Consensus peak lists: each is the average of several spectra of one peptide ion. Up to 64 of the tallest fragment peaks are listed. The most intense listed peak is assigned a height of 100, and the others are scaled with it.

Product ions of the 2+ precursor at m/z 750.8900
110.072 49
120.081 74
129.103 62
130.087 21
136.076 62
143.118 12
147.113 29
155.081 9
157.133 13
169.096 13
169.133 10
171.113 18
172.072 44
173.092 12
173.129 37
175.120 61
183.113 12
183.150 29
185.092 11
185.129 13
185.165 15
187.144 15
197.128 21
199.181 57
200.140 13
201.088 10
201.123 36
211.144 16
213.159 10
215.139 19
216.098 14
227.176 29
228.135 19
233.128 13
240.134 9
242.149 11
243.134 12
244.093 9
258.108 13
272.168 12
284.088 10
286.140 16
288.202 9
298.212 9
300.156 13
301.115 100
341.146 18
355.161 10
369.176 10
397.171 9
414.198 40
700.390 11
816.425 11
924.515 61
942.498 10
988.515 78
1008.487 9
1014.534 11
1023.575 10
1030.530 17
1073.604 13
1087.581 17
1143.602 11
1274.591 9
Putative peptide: NGEIVPLDDIM(ox)LR
Conf.: 95%
Molecular formula: C64H109N17O22S; Intensity explained: 31%; Bond coverage: 6 of 12; Organism: Escherichia coli; Order not shown by the fragments: N1-G2, P6-M11
Peak labels: b3 (301.12), y8 (988.52), y1 (175.12), y8-CH4SO (924.52), b2 (172.07), b4 (414.20), y9 (1087.58), int(GEI) (300.16), b3-NH3 (284.09), y9-CH4SO (1023.58), y2 (288.20), b4-NH3 (397.17)

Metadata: Biological source: Escherichia coli. Fragmentation technique: HCD.